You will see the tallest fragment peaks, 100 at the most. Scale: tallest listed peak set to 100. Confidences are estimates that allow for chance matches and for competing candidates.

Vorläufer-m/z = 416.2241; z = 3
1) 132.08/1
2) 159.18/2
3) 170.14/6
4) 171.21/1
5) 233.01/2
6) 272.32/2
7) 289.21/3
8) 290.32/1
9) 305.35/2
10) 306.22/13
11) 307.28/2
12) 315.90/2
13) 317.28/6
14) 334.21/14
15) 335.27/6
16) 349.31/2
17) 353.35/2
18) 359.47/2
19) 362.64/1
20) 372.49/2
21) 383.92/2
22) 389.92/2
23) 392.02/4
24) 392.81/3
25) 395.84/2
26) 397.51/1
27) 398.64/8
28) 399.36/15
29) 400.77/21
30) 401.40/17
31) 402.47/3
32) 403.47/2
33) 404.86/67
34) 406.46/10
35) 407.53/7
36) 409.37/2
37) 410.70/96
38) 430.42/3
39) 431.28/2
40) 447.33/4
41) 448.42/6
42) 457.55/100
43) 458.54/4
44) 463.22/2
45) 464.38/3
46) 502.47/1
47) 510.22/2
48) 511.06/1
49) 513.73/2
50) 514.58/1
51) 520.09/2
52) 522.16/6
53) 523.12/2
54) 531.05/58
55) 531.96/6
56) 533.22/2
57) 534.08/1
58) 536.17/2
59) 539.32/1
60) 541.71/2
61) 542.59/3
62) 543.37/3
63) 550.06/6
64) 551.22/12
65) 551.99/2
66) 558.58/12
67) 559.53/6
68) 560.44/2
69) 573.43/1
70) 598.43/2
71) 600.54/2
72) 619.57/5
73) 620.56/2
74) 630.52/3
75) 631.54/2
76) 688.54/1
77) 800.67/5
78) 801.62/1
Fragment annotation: y3+ 305.35, y4+ 406.46, y6+ 630.52, y7++ 372.49, y8+ 800.67, y8++ 400.77, y9++ 457.55, y10++ 531.05, b2+ 334.21, b3+ 447.33, b10++ 551.22, a2+ 306.22, prec-H2O+++ 410.70, y8+ isotope 801.62
Proposed peptide: WFLGLSHTTGK
Reliability: 99%
PTMs: none
Chemical formula: C59H87N15O15
Calculated mass: 1245.6506 Da
Precursor error: -0.1 ppm
Intensity explained: 56%
Bonds covered: 8 of 10
Neutral mass: 1245.650 Da
Residues the ladder does not order: S6-H7, T9-G10

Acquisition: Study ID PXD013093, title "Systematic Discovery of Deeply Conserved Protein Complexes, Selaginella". Material from Selaginella moellendorffii was analysed. The sample: run type: fraction series; material: green tissue; extract: native protein extract, size exclusion chromatography; fraction: SEC fraction 23. The proteins were cleaved with trypsin. Instrument used: Orbitrap Fusion Lumos. Fragment m/z values are accurate only to about 0.5.